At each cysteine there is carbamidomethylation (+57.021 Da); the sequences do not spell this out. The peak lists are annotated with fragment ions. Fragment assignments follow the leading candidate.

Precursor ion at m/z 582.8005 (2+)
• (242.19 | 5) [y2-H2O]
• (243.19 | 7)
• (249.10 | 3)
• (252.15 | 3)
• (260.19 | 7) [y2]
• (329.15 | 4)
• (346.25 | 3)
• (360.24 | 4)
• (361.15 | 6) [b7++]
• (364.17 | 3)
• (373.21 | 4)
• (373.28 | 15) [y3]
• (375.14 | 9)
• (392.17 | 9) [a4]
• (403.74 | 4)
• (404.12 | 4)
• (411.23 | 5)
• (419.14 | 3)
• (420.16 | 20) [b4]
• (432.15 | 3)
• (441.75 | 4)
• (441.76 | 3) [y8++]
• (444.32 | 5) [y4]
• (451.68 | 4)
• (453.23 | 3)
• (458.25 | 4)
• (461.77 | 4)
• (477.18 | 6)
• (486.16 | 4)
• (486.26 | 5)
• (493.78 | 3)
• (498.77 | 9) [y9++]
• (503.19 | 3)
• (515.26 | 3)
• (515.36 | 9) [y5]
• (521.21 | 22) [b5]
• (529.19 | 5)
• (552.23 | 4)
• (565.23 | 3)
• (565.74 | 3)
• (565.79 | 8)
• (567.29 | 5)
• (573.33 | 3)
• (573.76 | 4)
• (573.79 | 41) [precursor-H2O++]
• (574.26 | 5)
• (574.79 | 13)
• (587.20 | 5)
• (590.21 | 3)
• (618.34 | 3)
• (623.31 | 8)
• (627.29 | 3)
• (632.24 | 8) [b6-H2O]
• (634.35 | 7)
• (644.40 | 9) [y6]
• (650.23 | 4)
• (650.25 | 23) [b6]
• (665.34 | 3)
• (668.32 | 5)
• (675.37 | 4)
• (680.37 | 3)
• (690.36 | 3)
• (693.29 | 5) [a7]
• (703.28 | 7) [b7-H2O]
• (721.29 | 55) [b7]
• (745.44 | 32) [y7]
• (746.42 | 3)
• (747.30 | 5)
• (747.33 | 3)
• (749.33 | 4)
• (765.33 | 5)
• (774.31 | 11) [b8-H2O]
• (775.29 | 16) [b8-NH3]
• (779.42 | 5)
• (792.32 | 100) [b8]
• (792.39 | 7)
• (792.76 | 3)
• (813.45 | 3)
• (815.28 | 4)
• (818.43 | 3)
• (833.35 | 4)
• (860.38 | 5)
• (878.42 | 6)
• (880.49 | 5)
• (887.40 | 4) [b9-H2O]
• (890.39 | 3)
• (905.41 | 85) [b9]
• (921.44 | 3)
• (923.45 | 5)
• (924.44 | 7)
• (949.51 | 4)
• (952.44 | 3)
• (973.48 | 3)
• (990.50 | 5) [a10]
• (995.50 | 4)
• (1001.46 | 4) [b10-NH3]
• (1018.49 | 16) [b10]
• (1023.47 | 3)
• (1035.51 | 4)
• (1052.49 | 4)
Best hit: (-17.03)-QGNHTEAALLK (confident, 99%)
PTMs: cyclisation to pyroglutamate on the N-terminus
Molecular formula: C50H81N15O17
Theoretical neutral mass: 1163.5935 Da
Error: -6.0 ppm
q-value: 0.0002
Observed mass: 1163.586 Da

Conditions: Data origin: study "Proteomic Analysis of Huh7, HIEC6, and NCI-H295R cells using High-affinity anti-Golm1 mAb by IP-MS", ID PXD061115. Species: Homo sapiens. The peptides result from digestion with trypsin. These spectra were measured on Bruker Daltonics timsTOF series.